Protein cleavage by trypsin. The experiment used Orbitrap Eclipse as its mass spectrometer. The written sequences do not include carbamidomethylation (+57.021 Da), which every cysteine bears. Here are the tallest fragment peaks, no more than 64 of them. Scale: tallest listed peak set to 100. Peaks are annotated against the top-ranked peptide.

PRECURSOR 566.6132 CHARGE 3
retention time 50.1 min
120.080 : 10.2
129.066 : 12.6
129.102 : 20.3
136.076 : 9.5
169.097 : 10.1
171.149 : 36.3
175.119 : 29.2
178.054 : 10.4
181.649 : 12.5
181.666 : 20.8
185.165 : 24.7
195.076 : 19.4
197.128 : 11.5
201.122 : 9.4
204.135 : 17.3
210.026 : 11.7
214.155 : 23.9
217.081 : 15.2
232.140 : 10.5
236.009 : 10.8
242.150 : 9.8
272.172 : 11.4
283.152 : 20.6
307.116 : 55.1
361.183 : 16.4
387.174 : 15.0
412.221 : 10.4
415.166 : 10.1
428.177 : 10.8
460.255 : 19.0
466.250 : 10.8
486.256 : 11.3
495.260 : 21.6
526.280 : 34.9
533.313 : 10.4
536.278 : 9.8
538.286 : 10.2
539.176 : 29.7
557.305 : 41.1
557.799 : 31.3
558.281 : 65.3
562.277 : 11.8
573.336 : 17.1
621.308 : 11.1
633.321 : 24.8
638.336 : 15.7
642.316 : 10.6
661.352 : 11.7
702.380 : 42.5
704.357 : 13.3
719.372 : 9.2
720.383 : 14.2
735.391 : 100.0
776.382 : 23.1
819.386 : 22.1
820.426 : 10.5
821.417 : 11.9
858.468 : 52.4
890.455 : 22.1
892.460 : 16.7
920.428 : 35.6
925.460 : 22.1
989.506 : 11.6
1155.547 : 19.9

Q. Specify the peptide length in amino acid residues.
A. The peptide is 15 residues long.

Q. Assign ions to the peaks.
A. 171.149 a2, 175.119 y1, 272.172 y2, 466.250 y4, 621.308 y6-NH3, 638.336 y6, 642.316 y11^2, 735.391 y7, 925.460 y8, 1155.547 y10

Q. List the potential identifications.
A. {"VVDTQTEW(kyn)PATGHPR": "highly likely"}

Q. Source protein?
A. Phenolphthiocerol/phthiocerol polyketide synthase subunit A (ppsA, P9WQE7), residues 492 to 506.

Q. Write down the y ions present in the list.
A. y1, y2, y4, y6, y7, y8, y10 and y11.

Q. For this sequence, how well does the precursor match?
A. Calculation gives m/z 566.6129, hence an error of +0.5 ppm.

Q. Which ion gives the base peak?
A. At m/z 735.391: y7, corresponding to the last 7 residues (PATGHPR), charge 1+.